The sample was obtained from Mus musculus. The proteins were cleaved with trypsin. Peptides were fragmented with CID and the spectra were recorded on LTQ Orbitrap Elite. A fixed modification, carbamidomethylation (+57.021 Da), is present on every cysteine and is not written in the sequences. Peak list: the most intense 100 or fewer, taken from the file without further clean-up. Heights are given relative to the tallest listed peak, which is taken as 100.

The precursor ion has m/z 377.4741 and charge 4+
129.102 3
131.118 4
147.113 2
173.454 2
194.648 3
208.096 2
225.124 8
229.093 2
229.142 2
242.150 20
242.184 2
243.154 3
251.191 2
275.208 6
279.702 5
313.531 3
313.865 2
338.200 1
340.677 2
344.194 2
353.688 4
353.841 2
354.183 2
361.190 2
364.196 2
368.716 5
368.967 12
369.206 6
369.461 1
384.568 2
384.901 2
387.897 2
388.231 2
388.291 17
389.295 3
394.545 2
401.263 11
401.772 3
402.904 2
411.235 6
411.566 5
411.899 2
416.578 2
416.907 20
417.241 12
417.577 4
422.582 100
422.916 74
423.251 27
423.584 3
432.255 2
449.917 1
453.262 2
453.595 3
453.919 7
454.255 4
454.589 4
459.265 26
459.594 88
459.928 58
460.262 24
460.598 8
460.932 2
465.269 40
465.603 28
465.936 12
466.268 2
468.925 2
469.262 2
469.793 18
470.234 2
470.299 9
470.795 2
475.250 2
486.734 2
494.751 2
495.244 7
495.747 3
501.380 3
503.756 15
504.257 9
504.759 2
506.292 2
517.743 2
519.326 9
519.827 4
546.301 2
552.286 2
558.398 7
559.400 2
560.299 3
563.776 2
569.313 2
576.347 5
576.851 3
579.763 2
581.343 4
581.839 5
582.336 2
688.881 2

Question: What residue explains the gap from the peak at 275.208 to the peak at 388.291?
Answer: They sit 113.083 apart, and that matches leucine or isoleucine (L/I) (residue mass 113.084).

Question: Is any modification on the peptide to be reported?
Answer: Modifications to report: none.

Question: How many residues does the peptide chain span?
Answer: Its length is 14 residues.

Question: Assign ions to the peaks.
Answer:
  129.102 y1-H2O
  147.113 y1
  194.648 y3 2+
  225.124 b2-NH3
  229.093 internal NN
  242.150 b2
  242.184 internal IK
  243.154 b2 13C
  251.191 y4 2+
  275.208 y2
  279.702 y5 2+
  313.531 y9 3+
  313.865 y9 3+ 13C
  353.688 b6 2+
  384.568 y11 3+
  384.901 y11 3+ 13C
  388.291 y3
  389.295 y3 13C
  401.263 y8 2+
  422.582 y12 3+
  422.916 y12 3+ 13C
  423.251 y12 3+ 13C2
  423.584 y12 3+ 13C3
  465.269 y13 3+
  465.603 y13 3+ 13C
  465.936 y13 3+ 13C2
  466.268 y13 3+ 13C3
  469.793 y9 2+
  470.234 b4
  470.299 y9 2+ 13C
  475.250 b9 2+
  494.751 b10-H2O 2+
  495.244 b10-NH3 2+
  495.747 b10-NH3 2+ 13C
  501.380 y4
  503.756 b10 2+
  504.257 b10 2+ 13C
  504.759 b10 2+ 13C2
  519.326 y10 2+
  519.827 y10 2+ 13C
  558.398 y5
  559.400 y5 13C
  560.299 b11 2+
  576.347 y11 2+
  576.851 y11 2+ 13C
  688.881 y13-NH3 2+

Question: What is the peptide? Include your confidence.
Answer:
- LQNNVHGSVGIIKK	almost certain, 99%

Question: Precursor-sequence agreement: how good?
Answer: The calculated m/z is 377.4742, so the error is -0.3 ppm.

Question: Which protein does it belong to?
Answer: Neurobeachin (Nbea, Q9EPN1), residues 1097 to 1110.